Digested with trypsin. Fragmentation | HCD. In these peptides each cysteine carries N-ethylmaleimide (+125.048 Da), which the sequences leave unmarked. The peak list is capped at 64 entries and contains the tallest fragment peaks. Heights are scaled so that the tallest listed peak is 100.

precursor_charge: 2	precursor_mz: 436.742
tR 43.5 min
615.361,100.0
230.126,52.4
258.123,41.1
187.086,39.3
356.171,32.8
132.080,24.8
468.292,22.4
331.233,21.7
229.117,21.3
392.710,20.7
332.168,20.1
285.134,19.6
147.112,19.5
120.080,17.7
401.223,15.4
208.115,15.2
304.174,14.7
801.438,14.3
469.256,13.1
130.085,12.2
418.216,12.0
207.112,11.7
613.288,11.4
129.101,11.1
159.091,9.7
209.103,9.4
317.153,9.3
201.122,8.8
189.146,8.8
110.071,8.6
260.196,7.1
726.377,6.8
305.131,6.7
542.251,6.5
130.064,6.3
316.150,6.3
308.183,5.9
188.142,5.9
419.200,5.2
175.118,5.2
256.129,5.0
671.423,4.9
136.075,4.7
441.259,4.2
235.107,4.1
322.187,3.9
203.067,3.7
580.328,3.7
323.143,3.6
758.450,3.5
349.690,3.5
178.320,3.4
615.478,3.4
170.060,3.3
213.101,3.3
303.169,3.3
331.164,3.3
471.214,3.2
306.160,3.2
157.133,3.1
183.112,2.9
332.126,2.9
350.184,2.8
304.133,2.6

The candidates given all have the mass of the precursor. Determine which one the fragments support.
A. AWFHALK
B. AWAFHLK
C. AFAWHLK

A - AWFHALK. Match counts for b and y ions: 12 for A, 9 for B and 6 for C.

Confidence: 99%
Peak identities: y5 = 615.361; a2 = 230.126; b2 = 258.123; int(FHA) = 356.171; y4 = 468.292; y3 = 331.233; y6-NH3++ = 392.710; int(FH) = 285.134; y1 = 147.112; imm(F) = 120.080; y6++ = 401.223; y6 = 801.438; int(FHAL) = 469.256; y1-NH3 = 130.085; b5 = 613.288; y1-H2O = 129.101; imm(W) = 159.091; int(HA) = 209.103; imm(H) = 110.071; y2 = 260.196; b6 = 726.377; b4 = 542.251; y5++ = 308.183; int(HAL) = 322.187; int(WFH) = 471.214